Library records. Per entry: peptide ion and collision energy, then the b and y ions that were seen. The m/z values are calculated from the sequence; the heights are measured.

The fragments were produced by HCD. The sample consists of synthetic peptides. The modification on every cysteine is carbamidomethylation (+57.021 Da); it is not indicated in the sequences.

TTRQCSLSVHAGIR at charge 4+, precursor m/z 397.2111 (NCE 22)
495.597 (999) [y13^3]
461.914 (602) [y12^3]
470.272 (239) [y9^2]
370.214 (236) [y7^2]
426.756 (210) [y8^2]
277.164 (169) [y5^2]
416.262 (162) [y4]
553.320 (97) [y5]
345.224 (70) [y3]
550.287 (62) [y10^2]
359.204 (53) [b3]
244.135 (33) [b4^2]
203.103 (29) [b2]
487.262 (28) [b4]
739.421 (28) [y7]
367.666 (23) [b6^2]
652.389 (23) [y6]
326.698 (22) [y6^2]
367.194 (20) [y10^3]

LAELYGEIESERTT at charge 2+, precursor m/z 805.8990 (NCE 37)
314.171 (999) [b3]
185.128 (936) [b2]
1021.480 (781) [y9]
1184.543 (576) [y10]
835.416 (314) [y7]
593.289 (307) [y5]
722.332 (261) [y6]
377.214 (180) [y3]
964.458 (151) [y8]
1297.627 (137) [y11]
427.255 (88) [b4]
506.257 (63) [y4]
1426.670 (53) [y12]
1497.707 (22) [y13]
221.113 (15) [y2]
776.383 (9) [b7]
590.318 (8) [b5]
647.340 (7) [b6]
120.066 (2) [y1]

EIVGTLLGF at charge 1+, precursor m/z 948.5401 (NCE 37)
243.134 (999) [b2]
500.271 (161) [b5]
342.202 (155) [b3]
223.108 (131) [y2]
399.224 (130) [b4]
550.324 (124) [y5]
166.086 (73) [y1]
336.192 (66) [y3]
613.356 (28) [b6]

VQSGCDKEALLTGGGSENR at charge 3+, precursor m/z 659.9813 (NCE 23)
676.301 (999) [y7]
777.349 (811) [y8]
875.905 (504) [y17^2]
619.279 (356) [y6]
651.822 (353) [b12^2]
544.756 (308) [b10^2]
389.178 (281) [y8^2]
601.298 (276) [b11^2]
1088.504 (259) [b10]
228.134 (250) [b2]
890.433 (175) [y9]
562.258 (144) [y5]
445.720 (124) [y9^2]
975.420 (113) [b9]
1201.588 (113) [b11]
488.214 (93) [b9^2]
680.332 (70) [b13^2]
832.389 (60) [y16^2]
602.302 (59) [y12^2]
505.237 (54) [y4]
708.843 (40) [b14^2]
315.166 (39) [b3]
418.204 (32) [y3]
1203.596 (31) [y12]
289.162 (27) [y2]
647.245 (23) [b6]
737.354 (23) [b15^2]
1003.517 (22) [y10]
666.349 (20) [y13^2]
338.654 (18) [y7^2]
904.383 (16) [b8]
532.218 (16) [b5]
537.781 (15) [y11^2]
780.870 (14) [b16^2]
723.863 (14) [y14^2]
845.391 (13) [b17^2]
502.262 (12) [y10^2]
939.934 (12) [y18^2]
775.340 (11) [b7]
175.119 (8) [y1]
452.695 (8) [b8^2]
372.188 (8) [b4]

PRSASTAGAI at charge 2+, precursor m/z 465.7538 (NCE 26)
799.406 (999) [b9]
728.369 (961) [b8]
132.102 (529) [y1]
364.688 (353) [b8^2]
671.347 (341) [b7]
400.206 (269) [b9^2]
203.139 (204) [y2]
600.310 (105) [b6]
336.177 (72) [b7^2]
260.160 (69) [y3]
499.262 (39) [b5]
412.230 (23) [b4]
331.198 (23) [y4]
254.161 (20) [b2]
300.659 (18) [b6^2]
341.193 (4) [b3]

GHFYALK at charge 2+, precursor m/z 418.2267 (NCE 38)
195.088 (999) [b2]
342.156 (564) [b3]
147.113 (495) [y1]
260.197 (199) [y2]
505.219 (169) [b4]
331.234 (149) [y3]
576.257 (109) [b5]
641.366 (80) [y5]
494.297 (70) [y4]
389.716 (27) [y6^2]

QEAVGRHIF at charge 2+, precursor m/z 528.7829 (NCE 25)
799.457 (999) [y7]
446.243 (938) [b8^2]
629.352 (936) [y5]
166.086 (916) [y1]
258.108 (763) [b2]
728.420 (478) [y6]
329.146 (397) [b3]

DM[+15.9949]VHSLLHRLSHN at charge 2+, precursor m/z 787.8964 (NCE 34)
263.070 (999) [b2]
133.061 (680) [y1]
763.396 (460) [y6]
270.120 (395) [y2]
607.331 (354) [y10^2]
626.337 (296) [y5]
499.197 (177) [b4]
586.229 (152) [b5]
357.152 (130) [y3]
470.236 (129) [y4]
362.138 (105) [b3]
656.865 (69) [y11^2]
730.383 (59) [y12^2]

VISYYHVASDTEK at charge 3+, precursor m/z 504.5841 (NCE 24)
650.296 (999) [y11^2]
650.299 (999) [y6]
706.838 (142) [y12^2]
213.160 (110) [b2]
525.249 (60) [y9^2]
606.780 (38) [y10^2]
443.717 (36) [y8^2]
749.368 (34) [y7]
886.427 (26) [y8]
377.203 (19) [y3]
147.113 (17) [y1]
579.262 (10) [y5]
1049.490 (10) [y9]
300.192 (7) [b3]
763.377 (4) [b6]